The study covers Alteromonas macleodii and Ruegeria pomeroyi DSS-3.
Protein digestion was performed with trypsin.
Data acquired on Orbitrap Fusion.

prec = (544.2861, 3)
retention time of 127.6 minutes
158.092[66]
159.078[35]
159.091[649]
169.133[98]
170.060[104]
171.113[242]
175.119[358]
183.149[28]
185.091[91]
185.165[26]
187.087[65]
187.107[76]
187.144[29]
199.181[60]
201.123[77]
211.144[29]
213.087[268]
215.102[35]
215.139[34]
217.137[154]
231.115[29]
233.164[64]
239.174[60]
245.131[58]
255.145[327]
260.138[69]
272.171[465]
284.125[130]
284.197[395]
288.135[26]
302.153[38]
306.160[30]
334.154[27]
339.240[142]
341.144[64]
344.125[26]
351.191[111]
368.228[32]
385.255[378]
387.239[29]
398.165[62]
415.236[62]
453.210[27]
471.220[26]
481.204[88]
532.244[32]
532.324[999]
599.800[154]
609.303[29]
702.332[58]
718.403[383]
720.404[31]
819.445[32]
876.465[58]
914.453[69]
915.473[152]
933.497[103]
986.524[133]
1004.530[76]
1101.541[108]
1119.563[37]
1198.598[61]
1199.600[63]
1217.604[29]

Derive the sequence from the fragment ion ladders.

The neutral mass calculated from the precursor m/z 544.2861 and charge 3+ is 1629.836 Da.

Here is the y series, read from the C-terminus and starting from water plus a proton (19.018):
y1 175.119: +156.101 = R
y2 272.171: +97.052 = P
y3 385.255: +113.084 = L/I
y4 532.324: +147.069 = F
y5 718.403: +186.079 = W
y6 819.445: +101.042 = T
y7 876.465: +57.020 = G
y8 933.497: +57.032 = G
y9 1004.530: +71.033 = A
y10 1119.563: +115.033 = D
Last y -> MH+ (whole peptide): 511.28 = a stretch that the mass alone does not identify

We read the b series from the N-terminus, starting from a proton (1.007):
b2 171.113: +170.106 = tentatively A + V, or G + L/I, order unknown
b3 284.197: +113.084 = L/I
b4 415.236: +131.039 = M

Given the precursor mass, the b ion at 415.236 and the y ion at 1119.563 break bonds that are 97.05 apart: P

Reading, N- to C-terminus: <170.106>LMPDAGGTWFLPR (unresolved stretches are given as masses). Leu and Ile weigh the same, so both are written L.

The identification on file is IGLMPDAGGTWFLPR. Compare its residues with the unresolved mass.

170.106 = IG (calculated 170.106)
Its calculated mass is 1629.834 Da, and the precursor gives 1629.836.

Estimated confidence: 0.99
What each peak is: y1-NH3 158.092; internal GT 159.078; imm W 159.091; b2 171.113; y1 175.119; internal LP-CO 183.149; internal PD-CO 185.091; internal LP 211.144; internal PD 213.087; internal LM-CO 217.137; internal LM 245.131; y2-NH3 255.145; internal TW-CO 260.138; y2 272.171; internal PDA 284.125; b3 284.197; internal TW 288.135; internal GLM 302.153; internal WF-CO 306.160; internal WF 334.154; internal PDAG 341.144; internal MPD 344.125; y5-NH3 2+ 351.191; y3-NH3 368.228; y3 385.255; a4 387.239; internal PDAGG 398.165; b4 415.236; y4 532.324; y11-H2O 2+ 599.800; b6-H2O 609.303; y5 718.403; y6 819.445; y7 876.465; y8 933.497; y9-H2O 986.524; y9 1004.530; y10-H2O 1101.541; y10 1119.563; y11-H2O 1198.598; y11-H2O M+1 1199.600